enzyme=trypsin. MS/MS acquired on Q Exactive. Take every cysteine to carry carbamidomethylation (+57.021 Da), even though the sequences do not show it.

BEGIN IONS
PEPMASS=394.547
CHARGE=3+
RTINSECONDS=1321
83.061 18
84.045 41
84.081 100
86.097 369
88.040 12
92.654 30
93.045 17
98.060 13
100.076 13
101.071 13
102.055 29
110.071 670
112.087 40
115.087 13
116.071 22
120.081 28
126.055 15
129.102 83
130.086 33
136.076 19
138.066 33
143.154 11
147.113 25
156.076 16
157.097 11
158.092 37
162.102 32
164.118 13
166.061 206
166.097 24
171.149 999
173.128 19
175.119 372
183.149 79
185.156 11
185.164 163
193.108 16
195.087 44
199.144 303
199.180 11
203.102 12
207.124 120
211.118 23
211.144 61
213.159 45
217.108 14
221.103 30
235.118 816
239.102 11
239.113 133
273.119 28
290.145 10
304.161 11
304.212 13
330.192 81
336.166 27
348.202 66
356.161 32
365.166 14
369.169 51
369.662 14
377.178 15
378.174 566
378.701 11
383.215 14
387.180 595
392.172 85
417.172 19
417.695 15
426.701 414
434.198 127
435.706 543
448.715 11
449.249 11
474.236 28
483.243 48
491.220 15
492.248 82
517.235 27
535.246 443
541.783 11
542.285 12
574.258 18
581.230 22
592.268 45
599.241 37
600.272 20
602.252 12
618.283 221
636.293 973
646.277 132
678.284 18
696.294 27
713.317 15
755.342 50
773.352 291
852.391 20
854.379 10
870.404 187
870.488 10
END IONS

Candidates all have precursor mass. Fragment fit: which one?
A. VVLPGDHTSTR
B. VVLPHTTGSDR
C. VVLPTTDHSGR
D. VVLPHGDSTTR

B; VVLPHTTGSDR. b and y ions with a match: 8 for A, 13 for B, 8 for C and 10 for D.

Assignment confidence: 0.99
Ion assignments: 86.097: Imm-L/I; 88.040: Imm-D; 110.071: Imm-H; 112.087: Imm-R-NH3; 158.092: y1-NH3; 171.149: a2; 175.119: y1; 183.149: internal LP-CO; 185.164: internal VL-CO; 199.144: b2; 203.102: internal TT; 207.124: internal PH-CO; 211.118: internal HT-CO; 211.144: internal LP; 213.159: internal VL; 221.103: internal HT-H2O; 235.118: internal PH; 239.113: internal HT; 273.119: y2-NH3; 290.145: y2; 336.166: internal PHT; 348.202: internal LPH; 377.178: y3; 378.174: y7-H2O²⁺; 387.180: y7²⁺; 417.172: y4-NH3; 426.701: y8-H2O²⁺; 434.198: y4; 435.706: y8²⁺; 449.249: internal LPHT; 483.243: y9-H2O²⁺; 492.248: y9²⁺; 517.235: y5-H2O; 535.246: y5; 541.783: y10²⁺; 542.285: y10²⁺ iso1; 618.283: y6-H2O; 636.293: y6; 755.342: y7-H2O; 773.352: y7; 852.391: y8-H2O; 870.404: y8